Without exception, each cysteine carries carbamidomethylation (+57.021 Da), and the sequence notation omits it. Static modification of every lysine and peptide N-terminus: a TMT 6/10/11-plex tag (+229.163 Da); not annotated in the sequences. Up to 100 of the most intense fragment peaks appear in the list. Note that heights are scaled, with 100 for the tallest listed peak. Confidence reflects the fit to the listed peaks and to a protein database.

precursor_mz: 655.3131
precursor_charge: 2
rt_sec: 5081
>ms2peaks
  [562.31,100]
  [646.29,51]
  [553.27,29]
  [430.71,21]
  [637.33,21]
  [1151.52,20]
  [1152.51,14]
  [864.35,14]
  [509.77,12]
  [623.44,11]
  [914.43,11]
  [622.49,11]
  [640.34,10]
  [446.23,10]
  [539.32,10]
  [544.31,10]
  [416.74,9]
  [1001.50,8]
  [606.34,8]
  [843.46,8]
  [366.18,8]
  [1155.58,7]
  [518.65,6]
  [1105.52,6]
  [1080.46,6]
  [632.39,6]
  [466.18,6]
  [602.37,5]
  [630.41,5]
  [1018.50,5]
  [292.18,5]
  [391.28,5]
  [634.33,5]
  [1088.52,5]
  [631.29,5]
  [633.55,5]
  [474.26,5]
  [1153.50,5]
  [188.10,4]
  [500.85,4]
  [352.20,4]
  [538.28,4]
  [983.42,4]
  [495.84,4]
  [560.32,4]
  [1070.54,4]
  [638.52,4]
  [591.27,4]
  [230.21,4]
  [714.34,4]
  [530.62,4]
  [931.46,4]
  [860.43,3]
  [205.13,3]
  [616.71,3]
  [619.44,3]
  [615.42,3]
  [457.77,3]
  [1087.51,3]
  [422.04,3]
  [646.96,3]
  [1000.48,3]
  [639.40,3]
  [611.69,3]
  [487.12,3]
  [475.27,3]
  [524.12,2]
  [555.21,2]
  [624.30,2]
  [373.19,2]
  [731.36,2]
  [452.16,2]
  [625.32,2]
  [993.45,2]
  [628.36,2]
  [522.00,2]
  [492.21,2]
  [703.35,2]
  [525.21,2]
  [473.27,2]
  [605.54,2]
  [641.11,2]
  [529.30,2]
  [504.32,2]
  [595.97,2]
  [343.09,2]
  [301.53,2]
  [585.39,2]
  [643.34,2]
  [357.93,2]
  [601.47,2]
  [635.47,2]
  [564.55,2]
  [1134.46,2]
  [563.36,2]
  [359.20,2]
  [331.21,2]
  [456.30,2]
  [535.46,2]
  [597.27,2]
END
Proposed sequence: SEREEASSW
Match confidence: 0.99
PTMs: only the fixed ones; Molecular formula: C52[13C]4H85N14[15N]O21; Monoisotopic mass: 1308.6149 Da; Cleavages seen: 8 of 8; Termini: one end was not made by the enzyme
Fragment ions:
* 205.13 = y1
* 292.18 = y2
* 430.71 = b5^2+
* 446.23 = b2
* 509.77 = b7^2+
* 553.27 = b8^2+
* 602.37 = b3
* 646.29 = parent-H2O^2+
* 714.34 = b4-NH3
* 731.36 = b4
* 843.46 = b5-NH3
* 860.43 = b5
* 864.35 = y7
* 914.43 = b6-NH3
* 931.46 = b6
* 993.45 = y8
* 1000.48 = b7-H2O
* 1001.50 = b7-NH3
* 1018.50 = b7
* 1087.51 = b8-H2O
* 1088.52 = b8-NH3
* 1105.52 = b8

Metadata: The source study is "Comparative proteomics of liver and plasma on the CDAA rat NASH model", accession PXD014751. Sample species: Rattus norvegicus. Recorded for this sample: strain: Han Wistar (RjHan:WI); time: 12 weeks on diet; diet: CDAA and CSAA animals mixed in one TMT plex. The proteins had been digested by trypsin. Mass spectrometer Orbitrap Fusion Lumos, fragmentation CID. MS2 resolution: low (0.5 m/z tolerance).